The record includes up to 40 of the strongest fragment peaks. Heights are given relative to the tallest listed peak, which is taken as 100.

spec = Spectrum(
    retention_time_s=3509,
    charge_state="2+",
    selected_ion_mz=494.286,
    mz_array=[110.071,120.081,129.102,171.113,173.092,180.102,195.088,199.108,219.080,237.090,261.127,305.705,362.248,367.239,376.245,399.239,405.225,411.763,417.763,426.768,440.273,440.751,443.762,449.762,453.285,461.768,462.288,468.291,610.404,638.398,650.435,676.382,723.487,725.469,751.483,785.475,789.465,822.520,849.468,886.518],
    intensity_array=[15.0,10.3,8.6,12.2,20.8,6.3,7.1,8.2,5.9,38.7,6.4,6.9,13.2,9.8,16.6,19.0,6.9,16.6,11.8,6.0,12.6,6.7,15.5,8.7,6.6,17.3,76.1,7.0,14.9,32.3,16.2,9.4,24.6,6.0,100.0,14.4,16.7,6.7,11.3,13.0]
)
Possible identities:
1. TPIRGLLM(ox)A, probability 0.99
Modified residues: oxidation on M8; Molecular formula: C43H78N12O12S; Calculated mass: 986.5583 Da; Intensity explained: 73%; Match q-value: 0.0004; Taxon: Homo sapiens; Order not fixed by the main ion series: G5-L6
Labelled peaks:
171.113 a2
173.092 y2-CH4SO
199.108 b2
219.080 y2-H2O
237.090 y2
261.127 int(LM(ox))
367.239 b7-H2O 2+
376.245 b7 2+
411.763 y8-CH4SO 2+
443.762 y8 2+
449.762 b8 2+
462.288 prec-CH4SO 2+
468.291 b4
610.404 a6
638.398 b6
650.435 int(PIRGLL)
676.382 y6
723.487 a7
725.469 y7-CH4SO
751.483 b7
789.465 y7
822.520 y8-CH4SO
886.518 y8

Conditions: Sample: Homo sapiens. Measurement was carried out with no protease digestion. Instrument used: Orbitrap Fusion Lumos. Fragmentation used: HCD.